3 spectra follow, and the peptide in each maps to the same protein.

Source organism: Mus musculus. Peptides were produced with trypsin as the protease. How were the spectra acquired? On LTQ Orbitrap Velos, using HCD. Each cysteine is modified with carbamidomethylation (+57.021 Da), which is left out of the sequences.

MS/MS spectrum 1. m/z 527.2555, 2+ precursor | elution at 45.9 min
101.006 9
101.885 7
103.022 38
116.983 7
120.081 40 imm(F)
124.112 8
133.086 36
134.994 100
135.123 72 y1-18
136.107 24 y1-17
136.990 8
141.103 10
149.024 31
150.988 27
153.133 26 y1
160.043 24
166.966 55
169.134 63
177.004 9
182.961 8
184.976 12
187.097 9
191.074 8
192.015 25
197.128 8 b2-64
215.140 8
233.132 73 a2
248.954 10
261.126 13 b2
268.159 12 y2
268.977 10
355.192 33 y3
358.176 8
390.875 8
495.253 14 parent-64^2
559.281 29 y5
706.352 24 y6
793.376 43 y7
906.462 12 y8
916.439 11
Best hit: M[+15.9949]LSFGFSDK[+6.0201]
Confidence in the match: confident, 99%

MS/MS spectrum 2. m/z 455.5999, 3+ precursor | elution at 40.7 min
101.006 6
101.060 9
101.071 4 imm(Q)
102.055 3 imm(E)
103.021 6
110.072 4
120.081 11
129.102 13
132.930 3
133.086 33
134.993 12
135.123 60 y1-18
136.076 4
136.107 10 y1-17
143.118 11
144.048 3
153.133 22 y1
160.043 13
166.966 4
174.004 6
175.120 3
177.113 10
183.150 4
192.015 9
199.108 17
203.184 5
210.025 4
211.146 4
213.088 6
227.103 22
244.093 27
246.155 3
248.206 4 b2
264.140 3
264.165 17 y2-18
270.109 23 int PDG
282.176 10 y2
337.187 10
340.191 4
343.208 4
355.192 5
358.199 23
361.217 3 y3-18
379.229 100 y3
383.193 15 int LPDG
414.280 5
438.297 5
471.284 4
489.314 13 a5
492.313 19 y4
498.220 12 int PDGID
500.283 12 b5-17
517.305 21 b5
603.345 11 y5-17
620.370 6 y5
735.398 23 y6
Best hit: K[+6.0201]LPDGIDQLPEK[+6.0201]
Confidence in the match: confident, 99%

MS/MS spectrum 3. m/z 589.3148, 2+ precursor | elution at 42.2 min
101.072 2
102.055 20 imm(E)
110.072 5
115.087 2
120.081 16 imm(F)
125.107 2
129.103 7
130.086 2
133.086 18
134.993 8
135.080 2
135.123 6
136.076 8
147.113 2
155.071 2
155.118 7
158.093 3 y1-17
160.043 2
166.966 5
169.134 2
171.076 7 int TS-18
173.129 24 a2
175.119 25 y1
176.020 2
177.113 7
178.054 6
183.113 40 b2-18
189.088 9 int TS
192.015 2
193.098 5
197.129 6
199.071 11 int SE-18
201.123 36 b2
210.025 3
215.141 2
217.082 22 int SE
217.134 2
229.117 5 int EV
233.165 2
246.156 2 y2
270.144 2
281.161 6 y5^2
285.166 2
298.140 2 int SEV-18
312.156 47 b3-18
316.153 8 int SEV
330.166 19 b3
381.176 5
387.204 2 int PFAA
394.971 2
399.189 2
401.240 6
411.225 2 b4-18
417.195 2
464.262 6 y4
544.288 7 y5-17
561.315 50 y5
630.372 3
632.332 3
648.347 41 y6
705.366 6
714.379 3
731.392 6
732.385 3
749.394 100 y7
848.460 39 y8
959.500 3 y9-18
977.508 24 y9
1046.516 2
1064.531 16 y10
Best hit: LSEVTSPFAAR
Confidence in the match: confident, 99%

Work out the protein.
MORC family CW-type zinc finger protein 3 (Morc3, F7BJB9).

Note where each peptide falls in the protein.
MLSFGFSDK (80-88), KLPDGIDQLPEK (421-432), LSEVTSPFAAR (516-526).

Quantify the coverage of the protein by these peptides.
Sequence coverage: 32/942 residues, 3%.